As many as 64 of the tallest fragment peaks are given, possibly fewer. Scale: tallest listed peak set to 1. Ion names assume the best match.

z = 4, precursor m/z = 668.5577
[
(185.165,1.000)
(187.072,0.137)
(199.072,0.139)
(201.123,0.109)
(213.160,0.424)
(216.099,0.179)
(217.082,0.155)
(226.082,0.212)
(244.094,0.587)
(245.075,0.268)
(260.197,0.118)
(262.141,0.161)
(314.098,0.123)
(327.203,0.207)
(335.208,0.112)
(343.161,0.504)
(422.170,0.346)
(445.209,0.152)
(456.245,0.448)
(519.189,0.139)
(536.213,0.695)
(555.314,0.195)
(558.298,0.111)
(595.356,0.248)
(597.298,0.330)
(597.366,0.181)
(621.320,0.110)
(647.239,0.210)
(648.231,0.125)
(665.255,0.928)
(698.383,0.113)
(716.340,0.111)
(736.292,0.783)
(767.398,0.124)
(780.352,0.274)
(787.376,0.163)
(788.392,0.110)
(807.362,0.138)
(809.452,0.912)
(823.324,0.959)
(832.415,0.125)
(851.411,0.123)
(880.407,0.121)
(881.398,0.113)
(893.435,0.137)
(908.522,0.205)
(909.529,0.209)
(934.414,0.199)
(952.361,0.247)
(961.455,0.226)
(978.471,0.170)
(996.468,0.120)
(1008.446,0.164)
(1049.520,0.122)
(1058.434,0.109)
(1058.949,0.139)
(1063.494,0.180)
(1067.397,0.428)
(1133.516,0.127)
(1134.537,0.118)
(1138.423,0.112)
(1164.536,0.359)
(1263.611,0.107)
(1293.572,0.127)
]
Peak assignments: 262.141 is y2 +DK, 422.170 is y3 +C[Carbamidomethyl], 536.213 is y4 +N, 665.255 is y5 +E, 736.292 is y6 +A, 823.324 is y7 +S, 952.361 is y8 +E, 1067.397 is y9 +D, 1138.423 is y10 +A, 1008.446 is y17++, 1058.949 is y18++ +T, 213.160 is b2 +LV, 327.203 is b3 +N, 456.245 is b4 +E, 555.314 is b5 +V, 767.398 is b13++, 519.189 is y4-NH3, 647.239 is y5-H2O, 648.231 is y5-NH3, 185.165 is a2, 187.072 is AD internal, 199.072 is ES-H2O internal, 201.123 is VT internal, 216.099 is NE-CO internal, 217.082 is ES internal, 226.082 is NE-H2O internal, 244.094 is NE internal, 245.075 is DE internal, 343.161 is VNE internal
Proposed peptide: LVNEVTEFAK[Trimethyl]TC[Carbamidomethyl]VADESAENC[Carbamidomethyl]DK
Assignment confidence: 0.80
Other possibilities: something else [0.20]

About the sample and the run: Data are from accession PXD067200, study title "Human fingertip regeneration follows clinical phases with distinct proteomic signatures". The specimen is from Homo sapiens. Conditions of this sample: material: wound fluid; clinical group: fingertip amputation wound; treatment: silicone finger cap. The enzyme used for digestion was trypsin. Instrument = Q Exactive HF.